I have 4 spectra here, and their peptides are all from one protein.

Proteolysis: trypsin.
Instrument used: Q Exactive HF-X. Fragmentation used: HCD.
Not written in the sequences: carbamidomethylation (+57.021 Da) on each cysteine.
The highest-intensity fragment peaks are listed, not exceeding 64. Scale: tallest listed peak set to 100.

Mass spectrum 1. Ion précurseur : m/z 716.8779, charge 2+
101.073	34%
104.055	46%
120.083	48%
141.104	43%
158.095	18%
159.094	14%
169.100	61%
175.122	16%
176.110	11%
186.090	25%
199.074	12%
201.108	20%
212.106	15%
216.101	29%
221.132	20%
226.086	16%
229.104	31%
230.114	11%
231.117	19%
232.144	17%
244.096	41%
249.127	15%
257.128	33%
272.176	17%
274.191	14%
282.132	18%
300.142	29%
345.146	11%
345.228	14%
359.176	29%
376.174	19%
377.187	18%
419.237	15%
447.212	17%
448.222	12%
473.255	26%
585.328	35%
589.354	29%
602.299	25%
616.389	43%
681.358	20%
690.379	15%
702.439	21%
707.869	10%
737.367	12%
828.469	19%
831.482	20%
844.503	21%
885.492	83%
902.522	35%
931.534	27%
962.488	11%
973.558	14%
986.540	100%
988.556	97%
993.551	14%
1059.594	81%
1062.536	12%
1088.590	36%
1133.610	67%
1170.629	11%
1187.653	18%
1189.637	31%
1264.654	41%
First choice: APMFTGIIEGSGPR - 99%
Explained peaks:
imm. M: 104.055
imm. F: 120.083
a2: 141.104
y1-NH3: 158.095
b2: 169.100
y1: 175.122
y2: 272.176
b3-H2O: 282.132
b3: 300.142
int PMF: 376.174
int FTGI: 419.237
b4: 447.212
y5: 473.255
y6: 602.299
y13 2+: 681.358
precursor-H2O 2+: 707.869
y8: 828.469
y9: 885.492
y10: 986.540
y11: 1133.610
y12: 1264.654

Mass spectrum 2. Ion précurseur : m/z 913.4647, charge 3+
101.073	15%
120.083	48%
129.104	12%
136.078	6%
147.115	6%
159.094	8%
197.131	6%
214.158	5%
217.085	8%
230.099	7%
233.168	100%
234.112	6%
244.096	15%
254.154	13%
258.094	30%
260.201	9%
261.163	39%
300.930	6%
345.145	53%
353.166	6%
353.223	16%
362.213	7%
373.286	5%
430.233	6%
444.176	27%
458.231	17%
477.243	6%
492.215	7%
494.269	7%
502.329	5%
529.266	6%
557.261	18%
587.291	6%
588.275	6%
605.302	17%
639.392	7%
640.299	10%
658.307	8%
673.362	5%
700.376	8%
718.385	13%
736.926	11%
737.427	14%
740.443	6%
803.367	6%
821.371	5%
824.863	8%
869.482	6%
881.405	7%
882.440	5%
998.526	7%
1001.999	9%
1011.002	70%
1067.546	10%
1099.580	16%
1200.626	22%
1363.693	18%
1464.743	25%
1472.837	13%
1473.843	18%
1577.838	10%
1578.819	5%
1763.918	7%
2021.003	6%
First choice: FITDQIPCWLTYTTEETHEIIK - 99%
Explained peaks:
imm. Q: 101.073
imm. F: 120.083
y1-H2O: 129.104
imm. Y: 136.078
y1: 147.115
imm. W: 159.094
int TD: 217.085
int PC-CO: 230.099
a2: 233.168
int DQ: 244.096
int PC: 258.094
y2: 260.201
b2: 261.163
int TDQ: 345.145
b3: 362.213
y3: 373.286
int PCW: 444.176
int ITDQ: 458.231
b4: 477.243
y4: 502.329
int IPCW: 557.261
b5-H2O: 587.291
b5-NH3: 588.275
b5: 605.302
y5: 639.392
int PCWLT: 658.307
b6-H2O: 700.376
b6: 718.385
y6: 740.443
int PCWLTY: 821.371
y7: 869.482
y8: 998.526
y16-H2O 2+: 1001.999
y16 2+: 1011.002
y17 2+: 1067.546
y9: 1099.580
y10: 1200.626
y11: 1363.693
y12: 1464.743
y13: 1577.838
y14: 1763.918
y16: 2021.003

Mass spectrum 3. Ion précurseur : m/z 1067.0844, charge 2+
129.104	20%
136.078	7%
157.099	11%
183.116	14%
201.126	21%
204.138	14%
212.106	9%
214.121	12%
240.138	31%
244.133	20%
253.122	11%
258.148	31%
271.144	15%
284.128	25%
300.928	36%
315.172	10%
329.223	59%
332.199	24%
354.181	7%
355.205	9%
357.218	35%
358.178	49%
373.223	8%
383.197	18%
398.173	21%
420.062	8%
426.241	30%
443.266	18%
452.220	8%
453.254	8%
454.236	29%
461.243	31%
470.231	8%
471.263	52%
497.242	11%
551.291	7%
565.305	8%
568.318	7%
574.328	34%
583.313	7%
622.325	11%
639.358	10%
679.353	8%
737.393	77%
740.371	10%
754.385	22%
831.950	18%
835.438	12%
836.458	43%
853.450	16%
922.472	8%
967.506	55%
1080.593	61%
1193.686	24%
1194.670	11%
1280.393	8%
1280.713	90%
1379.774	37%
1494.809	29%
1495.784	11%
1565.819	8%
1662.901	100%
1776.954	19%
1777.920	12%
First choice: ISGVNPADVSILMVYLEQGK - 99%
Explained peaks:
y1-H2O: 129.104
imm. Y: 136.078
int GV: 157.099
b2-H2O: 183.116
b2: 201.126
y2: 204.138
int NP: 212.106
int VN: 214.121
b3-H2O: 240.138
int SGV: 244.133
b3: 258.148
int GVN: 271.144
int PAD: 284.128
y3-NH3: 315.172
a4: 329.223
y3: 332.199
b4: 357.218
int SGVN: 358.178
int PADV: 383.197
int NPAD: 398.173
a5: 443.266
b5-H2O: 453.254
b5-NH3: 454.236
y4: 461.243
int PADVS: 470.231
b5: 471.263
b6-NH3: 551.291
b6: 568.318
y5: 574.328
int PADVSI: 583.313
b7-NH3: 622.325
b7: 639.358
y6: 737.393
b8: 754.385
y15 2+: 831.950
b9-H2O: 835.438
y7: 836.458
b9: 853.450
b10-H2O: 922.472
y8: 967.506
y9: 1080.593
y10: 1193.686
y11: 1280.713
y12: 1379.774
y13: 1494.809
y15: 1662.901
y16: 1776.954

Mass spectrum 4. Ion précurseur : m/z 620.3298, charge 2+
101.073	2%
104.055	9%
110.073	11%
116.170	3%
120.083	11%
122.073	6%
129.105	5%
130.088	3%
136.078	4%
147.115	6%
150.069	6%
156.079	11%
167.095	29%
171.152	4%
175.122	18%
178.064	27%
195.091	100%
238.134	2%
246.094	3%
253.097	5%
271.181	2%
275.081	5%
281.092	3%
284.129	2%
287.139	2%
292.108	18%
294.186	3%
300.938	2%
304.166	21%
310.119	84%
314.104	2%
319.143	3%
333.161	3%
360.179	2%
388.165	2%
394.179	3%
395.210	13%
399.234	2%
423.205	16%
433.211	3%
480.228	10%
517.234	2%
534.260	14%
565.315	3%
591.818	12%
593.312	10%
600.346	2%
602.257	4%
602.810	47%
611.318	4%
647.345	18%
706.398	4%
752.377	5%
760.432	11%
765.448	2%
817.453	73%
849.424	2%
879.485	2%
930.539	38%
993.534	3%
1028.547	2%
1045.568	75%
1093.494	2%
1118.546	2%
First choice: GHDIGLITEER - 99%
Explained peaks:
imm. H: 110.073
a2: 167.095
y1: 175.122
b2: 195.091
int HD: 253.097
y2-NH3: 287.139
b3-H2O: 292.108
y2: 304.166
b3: 310.119
a4: 395.210
b4: 423.205
y3: 433.211
b5: 480.228
y4-NH3: 517.234
y4: 534.260
a6: 565.315
y10 2+: 591.818
b6: 593.312
precursor-H2O 2+: 611.318
y5: 647.345
b7: 706.398
y6: 760.432
y7: 817.453
y8: 930.539
y9-NH3: 1028.547
y9: 1045.568

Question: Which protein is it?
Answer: tRNA uridine 5-carboxymethylaminomethyl modification enzyme MnmG (trmF, A0A1D2KGJ1, Brochothrix thermosphacta).

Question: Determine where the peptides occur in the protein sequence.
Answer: FITDQIPCWLTYTTEETHEIIK (236-257), APMFTGIIEGSGPR (263-276), GHDIGLITEER (453-463), ISGVNPADVSILMVYLEQGK (604-623).

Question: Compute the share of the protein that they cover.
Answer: Of 631 residues, they cover 67 (11%).